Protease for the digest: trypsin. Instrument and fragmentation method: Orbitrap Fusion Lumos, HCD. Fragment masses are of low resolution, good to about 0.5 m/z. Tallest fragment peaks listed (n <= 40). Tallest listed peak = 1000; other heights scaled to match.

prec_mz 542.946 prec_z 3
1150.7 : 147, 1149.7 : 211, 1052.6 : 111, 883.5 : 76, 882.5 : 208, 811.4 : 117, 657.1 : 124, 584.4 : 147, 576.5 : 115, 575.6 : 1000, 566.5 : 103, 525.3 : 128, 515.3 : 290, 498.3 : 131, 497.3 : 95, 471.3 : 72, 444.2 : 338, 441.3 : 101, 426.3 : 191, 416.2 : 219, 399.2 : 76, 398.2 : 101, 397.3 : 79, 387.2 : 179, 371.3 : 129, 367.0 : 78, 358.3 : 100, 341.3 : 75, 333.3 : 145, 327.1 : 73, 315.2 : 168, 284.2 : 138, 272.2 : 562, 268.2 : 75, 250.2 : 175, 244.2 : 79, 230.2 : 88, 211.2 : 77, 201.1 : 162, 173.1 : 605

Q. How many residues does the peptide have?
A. A total of 15 residues.

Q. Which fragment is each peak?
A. 284.2 (y(2)+), 426.3 (y(4)+), 811.4 (y(7)+), 882.5 (y(8)+), 498.3 (y(9)++), 1052.6 (y(10)+), 1149.7 (y(11)+), 575.6 (y(11)++), 657.1 (y(12)++), 201.1 (b(2)+), 315.2 (b(3)+), 397.3 (y(7)-H2O++), 566.5 (y(11)-H2O++), 173.1 (a(2)+), 883.5 (y(8)+ isotope), 1150.7 (y(11)+ isotope)

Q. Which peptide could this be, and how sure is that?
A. SINYPGLAEQQAAHK
Assignment confidence: 99%

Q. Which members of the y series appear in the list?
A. y2, y4, y7, y8, y9, y10, y11 and y12.

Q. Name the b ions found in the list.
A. b2 and b3.

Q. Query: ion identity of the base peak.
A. The m/z 575.6 peak is y(11)++, meaning the last 11 residues (PGLAEQQAAHK), charge 2+.

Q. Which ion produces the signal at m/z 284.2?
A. The signal at m/z 284.2 corresponds to y(2)+, namely the last 2 residues (HK), charge 1+.